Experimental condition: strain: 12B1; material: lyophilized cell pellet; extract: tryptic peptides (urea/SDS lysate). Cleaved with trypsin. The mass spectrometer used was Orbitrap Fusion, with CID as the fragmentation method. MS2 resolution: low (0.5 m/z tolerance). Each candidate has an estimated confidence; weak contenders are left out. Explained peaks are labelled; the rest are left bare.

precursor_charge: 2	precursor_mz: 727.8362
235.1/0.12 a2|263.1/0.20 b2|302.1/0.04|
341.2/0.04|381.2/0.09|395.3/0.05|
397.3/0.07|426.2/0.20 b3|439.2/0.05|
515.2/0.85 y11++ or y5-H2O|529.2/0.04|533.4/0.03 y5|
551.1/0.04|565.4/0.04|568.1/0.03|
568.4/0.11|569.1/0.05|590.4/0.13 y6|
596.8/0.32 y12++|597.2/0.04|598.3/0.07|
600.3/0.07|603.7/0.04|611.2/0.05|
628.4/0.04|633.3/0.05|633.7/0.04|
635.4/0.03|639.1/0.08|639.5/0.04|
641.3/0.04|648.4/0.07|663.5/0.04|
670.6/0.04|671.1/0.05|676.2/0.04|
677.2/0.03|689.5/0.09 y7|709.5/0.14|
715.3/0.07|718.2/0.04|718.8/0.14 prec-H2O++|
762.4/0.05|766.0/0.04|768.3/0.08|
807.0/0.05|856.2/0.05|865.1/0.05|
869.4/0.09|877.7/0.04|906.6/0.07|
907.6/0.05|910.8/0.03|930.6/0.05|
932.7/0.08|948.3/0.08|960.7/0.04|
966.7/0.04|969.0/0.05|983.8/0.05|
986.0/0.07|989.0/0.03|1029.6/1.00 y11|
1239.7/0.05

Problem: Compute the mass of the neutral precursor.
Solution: 1453.658 Da; that is (m/z − 1.00728) times 2.

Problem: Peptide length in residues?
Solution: 14 residues.

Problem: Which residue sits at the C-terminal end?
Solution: It is arginine (R).

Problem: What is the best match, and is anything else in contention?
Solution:
1. DFYPGGEVGGMGLR (firm)